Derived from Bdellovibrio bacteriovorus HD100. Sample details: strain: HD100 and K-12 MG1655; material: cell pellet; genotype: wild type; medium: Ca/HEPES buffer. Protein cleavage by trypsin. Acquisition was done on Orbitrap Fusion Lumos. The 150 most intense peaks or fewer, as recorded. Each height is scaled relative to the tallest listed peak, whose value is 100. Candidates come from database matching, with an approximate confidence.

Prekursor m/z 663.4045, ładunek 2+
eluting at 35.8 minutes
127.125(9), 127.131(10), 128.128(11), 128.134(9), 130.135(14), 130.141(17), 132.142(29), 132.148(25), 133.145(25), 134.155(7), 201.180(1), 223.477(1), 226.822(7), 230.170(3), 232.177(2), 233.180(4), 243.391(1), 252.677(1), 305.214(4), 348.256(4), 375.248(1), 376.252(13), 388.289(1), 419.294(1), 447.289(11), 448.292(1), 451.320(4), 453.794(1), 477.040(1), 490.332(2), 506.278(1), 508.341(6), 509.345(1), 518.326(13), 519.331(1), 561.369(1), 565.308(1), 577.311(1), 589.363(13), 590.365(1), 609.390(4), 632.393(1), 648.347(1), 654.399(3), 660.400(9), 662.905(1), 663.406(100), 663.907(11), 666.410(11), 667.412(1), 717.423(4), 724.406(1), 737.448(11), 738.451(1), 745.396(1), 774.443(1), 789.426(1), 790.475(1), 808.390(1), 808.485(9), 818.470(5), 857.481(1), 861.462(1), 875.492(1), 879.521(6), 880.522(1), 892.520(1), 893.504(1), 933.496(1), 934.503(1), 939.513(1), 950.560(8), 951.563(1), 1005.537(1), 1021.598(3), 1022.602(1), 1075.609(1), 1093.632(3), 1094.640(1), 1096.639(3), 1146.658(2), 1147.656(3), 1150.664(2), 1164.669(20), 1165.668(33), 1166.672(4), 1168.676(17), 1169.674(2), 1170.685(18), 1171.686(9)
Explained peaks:
  127.125 reporter
  127.131 reporter
  128.128 reporter
  128.134 reporter
  130.135 reporter
  130.141 reporter
  132.142 reporter
  132.148 reporter
  133.145 reporter
  134.155 reporter
  305.214 tag ion
  348.256 a(1)
  376.252 b(1)
  419.294 a(2)
  447.289 b(2)
  448.292 b(2) isotope
  451.320 y(1)
  490.332 a(3)
  508.341 y(2)
  509.345 y(2) isotope
  518.326 b(3)
  519.331 b(3) isotope
  561.369 a(4)
  589.363 b(4)
  590.365 b(4) isotope
  609.390 y(3)
  654.399 prec-H2O²⁺
  660.400 b(5)
  663.406 prec²⁺
  663.907 prec²⁺ isotope
  666.410 y(4)
  667.412 y(4) isotope
  717.423 b(6)
  737.448 y(5)
  738.451 y(5) isotope
  790.475 y(6)-H2O
  808.485 y(6)
  818.470 b(7)
  857.481 b(8)-H2O
  875.492 b(8)
  879.521 y(7)
  880.522 y(7) isotope
  950.560 y(8)
  951.563 y(8) isotope
Peptide: [TMTpro]-AAAAAGTGK[TMTpro]
Confidence in the match: confident
Modifications: a TMTpro tag on the N-terminus and a TMTpro tag on K9
Calculated mass: 1324.7960 Da
Source protein: TonB-like protein (Bd0180, Q6MRB1)
Location: 161-169